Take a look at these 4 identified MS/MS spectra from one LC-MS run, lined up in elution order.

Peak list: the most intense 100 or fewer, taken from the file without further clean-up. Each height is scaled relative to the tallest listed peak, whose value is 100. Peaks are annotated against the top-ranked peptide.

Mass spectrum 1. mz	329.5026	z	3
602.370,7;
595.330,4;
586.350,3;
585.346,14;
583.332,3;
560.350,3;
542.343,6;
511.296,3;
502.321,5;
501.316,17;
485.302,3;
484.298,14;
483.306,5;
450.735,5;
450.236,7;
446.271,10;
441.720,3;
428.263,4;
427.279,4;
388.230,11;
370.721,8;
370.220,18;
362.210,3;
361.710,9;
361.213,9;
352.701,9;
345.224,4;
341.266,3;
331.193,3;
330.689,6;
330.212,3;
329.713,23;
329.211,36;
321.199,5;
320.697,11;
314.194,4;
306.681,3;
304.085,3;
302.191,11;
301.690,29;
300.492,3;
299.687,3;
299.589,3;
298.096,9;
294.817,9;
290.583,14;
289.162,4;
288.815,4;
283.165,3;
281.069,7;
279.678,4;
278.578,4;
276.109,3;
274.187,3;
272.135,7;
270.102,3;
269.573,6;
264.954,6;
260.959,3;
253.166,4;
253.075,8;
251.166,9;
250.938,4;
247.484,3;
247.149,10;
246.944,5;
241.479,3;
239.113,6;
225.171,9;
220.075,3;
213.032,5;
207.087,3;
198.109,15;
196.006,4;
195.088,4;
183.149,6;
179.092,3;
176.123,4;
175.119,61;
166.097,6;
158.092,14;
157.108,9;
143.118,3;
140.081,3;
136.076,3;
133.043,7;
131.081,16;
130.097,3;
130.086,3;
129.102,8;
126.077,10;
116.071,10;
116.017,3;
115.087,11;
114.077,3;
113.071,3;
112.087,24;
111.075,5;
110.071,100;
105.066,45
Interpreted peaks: 175.119 -> y1 +R, 251.166 -> y4^2 +GLR, 602.370 -> y5 +T, 301.690 -> y5^2, 370.220 -> y6^2 +H, 247.149 -> y6^3, 450.236 -> y7^2 +C[Carbamidomethyl], 300.492 -> y7^3, 157.108 -> y1-H2O, 158.092 -> y1-NH3, 314.194 -> y2-NH3, 427.279 -> y3-NH3, 484.298 -> y4-NH3, 585.346 -> y5-NH3, 361.213 -> y6-H2O^2, 361.710 -> y6-NH3^2, 441.720 -> y7-NH3^2, 220.075 -> a2, 239.113 -> internal-HT, 270.102 -> internal-C[Carbamidomethyl]H-CO, 298.096 -> internal-C[Carbamidomethyl]H, 428.263 -> internal-TGLR, 110.071 -> H immonium, 112.087 -> R-NH3 immonium, 133.043 -> C(cam) immonium, 111.075 -> H immonium+i, 176.123 -> y1+i, 247.484 -> y6^3+i, 302.191 -> y5^2+i, 362.210 -> y6-NH3^2+i, 370.721 -> y6^2+i, 450.735 -> y7^2+i, 485.302 -> y4-NH3+i, 586.350 -> y5-NH3+i
Top hit: SC[Carbamidomethyl]HTGLRR - 0.99
Modifications: carbamidomethylation on C2
Molecular formula: C38H67N17O12S
Backbone bonds with an ion: 5 of 7
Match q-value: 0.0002
Protein: Lactotransferrin (LTF, P02788)
Residues the ladder does not order: G5-R7

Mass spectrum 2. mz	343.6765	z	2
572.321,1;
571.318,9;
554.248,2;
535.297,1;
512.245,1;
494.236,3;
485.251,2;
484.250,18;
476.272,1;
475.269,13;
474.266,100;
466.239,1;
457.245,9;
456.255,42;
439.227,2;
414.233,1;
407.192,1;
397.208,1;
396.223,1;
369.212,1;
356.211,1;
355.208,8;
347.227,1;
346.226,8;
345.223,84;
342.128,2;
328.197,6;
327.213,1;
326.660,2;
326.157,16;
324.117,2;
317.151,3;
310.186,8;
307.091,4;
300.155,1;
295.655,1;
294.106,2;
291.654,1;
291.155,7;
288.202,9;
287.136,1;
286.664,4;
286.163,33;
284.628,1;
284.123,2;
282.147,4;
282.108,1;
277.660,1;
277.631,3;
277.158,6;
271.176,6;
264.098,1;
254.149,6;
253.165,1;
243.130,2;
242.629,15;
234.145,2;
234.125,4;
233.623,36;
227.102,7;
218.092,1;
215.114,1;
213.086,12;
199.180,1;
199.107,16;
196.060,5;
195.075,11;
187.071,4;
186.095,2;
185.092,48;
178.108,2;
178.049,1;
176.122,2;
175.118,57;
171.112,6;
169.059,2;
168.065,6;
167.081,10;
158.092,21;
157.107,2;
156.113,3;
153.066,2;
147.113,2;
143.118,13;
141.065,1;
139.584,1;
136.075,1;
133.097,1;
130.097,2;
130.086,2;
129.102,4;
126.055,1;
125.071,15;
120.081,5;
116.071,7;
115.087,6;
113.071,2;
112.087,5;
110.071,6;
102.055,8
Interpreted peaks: 147.113 -> y1 +K, 474.266 -> y5, 571.318 -> y6 +P, 286.163 -> y6^2, 213.086 -> b2 +DP, 284.123 -> b3 +A, 129.102 -> y1-H2O, 130.086 -> y1-NH3, 195.075 -> b2-H2O, 185.092 -> a2, 186.095 -> a2+i, 286.664 -> y6^2+i, 475.269 -> y5+i, 476.272 -> y5+2i, 572.321 -> y6+i
Top hit: DPAANAK - 0.85
Modifications: none
Molecular formula: C28H47N9O11
Backbone bonds with an ion: 4 of 6
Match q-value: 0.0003
Protein: Uncharacterized protein (ERS007661_04368, A0A655AR51)
Residues the ladder does not order: A4-A6

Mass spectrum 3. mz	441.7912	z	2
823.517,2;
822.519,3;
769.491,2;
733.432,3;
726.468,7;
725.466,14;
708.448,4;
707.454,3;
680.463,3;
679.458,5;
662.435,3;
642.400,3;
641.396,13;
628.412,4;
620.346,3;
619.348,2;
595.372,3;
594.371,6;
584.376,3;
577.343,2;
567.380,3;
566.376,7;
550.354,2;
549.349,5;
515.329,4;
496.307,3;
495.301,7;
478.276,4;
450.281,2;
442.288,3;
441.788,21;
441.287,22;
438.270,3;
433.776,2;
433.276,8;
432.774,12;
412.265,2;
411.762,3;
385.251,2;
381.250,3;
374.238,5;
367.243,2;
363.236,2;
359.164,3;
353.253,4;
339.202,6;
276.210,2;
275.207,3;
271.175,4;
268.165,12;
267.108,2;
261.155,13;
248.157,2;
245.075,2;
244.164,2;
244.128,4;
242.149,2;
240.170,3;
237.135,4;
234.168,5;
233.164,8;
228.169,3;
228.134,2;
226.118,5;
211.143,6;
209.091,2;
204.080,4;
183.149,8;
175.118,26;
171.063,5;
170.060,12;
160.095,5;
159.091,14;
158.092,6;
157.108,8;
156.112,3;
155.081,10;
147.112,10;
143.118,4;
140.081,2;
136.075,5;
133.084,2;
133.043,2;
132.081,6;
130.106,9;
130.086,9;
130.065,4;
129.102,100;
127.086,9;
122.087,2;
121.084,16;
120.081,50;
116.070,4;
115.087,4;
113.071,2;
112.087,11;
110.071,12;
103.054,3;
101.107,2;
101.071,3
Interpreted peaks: 147.112 -> y1 +K, 261.155 -> y2 +N, 374.238 -> y3 +L, 244.164 -> y4^2 +L, 584.376 -> y5 +P, 641.396 -> y6 +G, 769.491 -> y7 +K, 385.251 -> y7^2, 129.102 -> y1-H2O, 130.086 -> y1-NH3, 244.128 -> y2-NH3, 441.788 -> p^2, 101.107 -> K immonium, 130.106 -> y1-H2O+i, 442.288 -> p^2+i, 642.400 -> y6+i
Top hit: LKGPLLNK - 0.90
Modifications: none
Molecular formula: C41H75N11O10
Backbone bonds with an ion: 7 of 7
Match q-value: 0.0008
Protein: Complement C3 (C3, P01024)
Residues the ladder does not order: none

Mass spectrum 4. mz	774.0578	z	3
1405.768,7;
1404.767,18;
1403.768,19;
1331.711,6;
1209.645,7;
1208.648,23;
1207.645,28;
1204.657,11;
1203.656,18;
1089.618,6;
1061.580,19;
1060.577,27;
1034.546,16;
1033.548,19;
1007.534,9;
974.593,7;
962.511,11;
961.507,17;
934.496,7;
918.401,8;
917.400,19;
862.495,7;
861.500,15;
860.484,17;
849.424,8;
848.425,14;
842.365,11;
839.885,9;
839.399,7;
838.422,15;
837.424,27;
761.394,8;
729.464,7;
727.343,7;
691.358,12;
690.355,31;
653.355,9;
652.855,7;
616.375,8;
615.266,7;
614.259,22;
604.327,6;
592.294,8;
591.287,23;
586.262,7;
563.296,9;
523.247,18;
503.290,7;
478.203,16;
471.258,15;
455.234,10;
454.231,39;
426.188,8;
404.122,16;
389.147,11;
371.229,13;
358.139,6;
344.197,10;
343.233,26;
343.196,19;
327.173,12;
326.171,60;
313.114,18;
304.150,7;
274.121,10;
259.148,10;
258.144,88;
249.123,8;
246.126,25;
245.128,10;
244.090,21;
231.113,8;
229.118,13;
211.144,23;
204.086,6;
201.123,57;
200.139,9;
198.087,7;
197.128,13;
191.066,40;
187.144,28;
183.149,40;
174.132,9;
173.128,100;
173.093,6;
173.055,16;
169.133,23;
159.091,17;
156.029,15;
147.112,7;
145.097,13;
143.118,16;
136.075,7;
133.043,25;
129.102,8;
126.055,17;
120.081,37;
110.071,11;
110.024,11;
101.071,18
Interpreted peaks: 191.066 -> y2 +DG, 304.150 -> y3 +I, 917.400 -> y8, 201.123 -> b2 +SL, 258.144 -> b3 +G, 371.229 -> b4 +L, 848.425 -> b8, 961.507 -> b9 +I, 1060.577 -> b10 +V, 1207.645 -> b11 +F, 604.327 -> b11^2, 652.855 -> b12^2 +P, 1403.768 -> b13 +V, 173.055 -> y2-H2O, 173.128 -> a2, 343.233 -> a4, 326.171 -> internal-PID, 344.197 -> internal-VFP, 389.147 -> internal-C[Carbamidomethyl]ID, 404.122 -> internal-DQC[Carbamidomethyl], 454.231 -> internal-LPEN, 478.203 -> internal-PENH, 591.287 -> internal-PENHI, 614.259 -> internal-PIDQC[Carbamidomethyl], 690.355 -> internal-PENHIV, 727.343 -> internal-PIDQC[Carbamidomethyl]I, 101.071 -> Q immonium, 110.071 -> H immonium, 120.081 -> F immonium, 133.043 -> C(cam) immonium, 174.132 -> a2+i, 259.148 -> b3+i, 327.173 -> internal-PID+i, 455.234 -> internal-LPEN+i, 592.294 -> internal-PENHI+i, 615.266 -> internal-PIDQC[Carbamidomethyl]+i, 653.355 -> b12^2+i, 691.358 -> internal-PENHIV+i, 849.424 -> b8+i, 918.401 -> y8+i, 962.511 -> b9+i, 1061.580 -> b10+i, 1208.648 -> b11+i, 1209.645 -> b11+2i, 1404.767 -> b13+i, 1405.768 -> b13+2i
Top hit: SLGLPENHIVFPVPIDQC[Carbamidomethyl]IDG - 0.99
Modifications: carbamidomethylation on C18
Molecular formula: C104H162N26O32S
Backbone bonds with an ion: 11 of 20
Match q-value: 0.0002
Protein: Neutrophil gelatinase-associated lipocalin (LCN2, P80188)
Residues the ladder does not order: S1-L2, P5-H8, P14-C18, D20-G21

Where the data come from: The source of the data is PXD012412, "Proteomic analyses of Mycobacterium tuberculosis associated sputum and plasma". Species in the dataset: Mycobacterium tuberculosis and Homo sapiens. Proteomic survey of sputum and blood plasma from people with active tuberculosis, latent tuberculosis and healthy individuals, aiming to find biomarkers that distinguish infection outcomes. The sample: extract: FASP tryptic digest. Cleaved with trypsin. Instrument: Q Exactive, HCD.